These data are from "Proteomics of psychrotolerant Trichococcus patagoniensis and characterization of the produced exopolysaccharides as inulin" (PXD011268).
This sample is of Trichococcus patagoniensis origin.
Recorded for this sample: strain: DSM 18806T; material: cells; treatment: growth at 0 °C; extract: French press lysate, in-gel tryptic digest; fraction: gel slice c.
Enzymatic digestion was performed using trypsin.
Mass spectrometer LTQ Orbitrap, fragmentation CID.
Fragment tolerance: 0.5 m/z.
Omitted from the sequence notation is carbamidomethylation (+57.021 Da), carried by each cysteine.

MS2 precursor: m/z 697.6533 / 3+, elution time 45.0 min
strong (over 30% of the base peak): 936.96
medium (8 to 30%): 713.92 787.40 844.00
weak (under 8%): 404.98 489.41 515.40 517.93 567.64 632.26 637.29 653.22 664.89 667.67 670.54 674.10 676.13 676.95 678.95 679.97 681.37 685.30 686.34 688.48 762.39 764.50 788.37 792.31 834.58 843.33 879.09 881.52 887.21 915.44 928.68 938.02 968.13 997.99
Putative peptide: AM[Oxidation]WLFYEHPESDFFGAK
Confidence: 90%
Modifications: oxidation on M2
Molecular formula: C100H131N21O27S
Precursor error: +6.5 ppm
Explained intensity: 73%
Bond coverage: 5 of 16
Species: Trichococcus patagoniensis
Explained peaks:
- 517.93: b4
- 632.26: y11(2+)
- 664.89: b5
- 713.92: y12(2+)
- 787.40: y13(2+)
- 844.00: y14(2+)
- 936.96: y15(2+)